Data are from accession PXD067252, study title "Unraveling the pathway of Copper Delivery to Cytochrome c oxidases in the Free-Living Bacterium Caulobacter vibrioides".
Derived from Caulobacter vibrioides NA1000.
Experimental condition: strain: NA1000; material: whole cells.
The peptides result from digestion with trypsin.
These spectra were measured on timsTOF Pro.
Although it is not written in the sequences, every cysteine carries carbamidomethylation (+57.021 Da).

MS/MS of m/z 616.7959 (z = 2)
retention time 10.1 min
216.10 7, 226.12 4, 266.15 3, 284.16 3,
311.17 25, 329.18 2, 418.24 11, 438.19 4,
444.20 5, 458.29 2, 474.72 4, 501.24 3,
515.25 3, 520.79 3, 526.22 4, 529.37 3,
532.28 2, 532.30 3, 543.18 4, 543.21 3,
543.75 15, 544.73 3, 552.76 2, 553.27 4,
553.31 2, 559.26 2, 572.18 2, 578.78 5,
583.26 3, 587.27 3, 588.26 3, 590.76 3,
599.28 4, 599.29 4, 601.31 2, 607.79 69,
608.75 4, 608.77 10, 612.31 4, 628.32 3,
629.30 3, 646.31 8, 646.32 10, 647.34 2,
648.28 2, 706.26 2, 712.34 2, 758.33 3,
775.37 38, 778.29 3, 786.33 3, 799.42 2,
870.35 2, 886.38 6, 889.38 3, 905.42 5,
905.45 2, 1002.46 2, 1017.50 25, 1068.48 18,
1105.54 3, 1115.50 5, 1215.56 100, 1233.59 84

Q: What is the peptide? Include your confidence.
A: {"QSIEENNRDK": "99%"}

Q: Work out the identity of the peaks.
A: y3 +RDK = 418.24 | y4 +N = 532.28 | y5 +N = 646.32 | y6 +E = 775.37 | y8 +IE = 1017.50 | y9²⁺ +S = 552.76 | b2 +QS = 216.10 | b3 +I = 329.18 | b5 +EE = 587.27 | b9²⁺ = 543.75 | y4-NH3 = 515.25 | y5-H2O = 628.32 | y5-NH3 = 629.30 | y7-NH3²⁺ = 444.20 | b3-H2O = 311.17 | b9-H2O = 1068.48 | precursor-H2O²⁺ = 607.79

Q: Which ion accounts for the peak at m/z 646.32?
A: m/z 646.32 is identified as y5, representing the last 5 residues (NNRDK), charge 1+.

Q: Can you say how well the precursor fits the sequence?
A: Theory gives m/z 616.7969; the error is then -1.7 ppm.

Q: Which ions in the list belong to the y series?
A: y3, y4, y5, y6, y8 and y9.

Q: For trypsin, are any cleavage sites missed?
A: No cut occurred after R8, so the count is 1.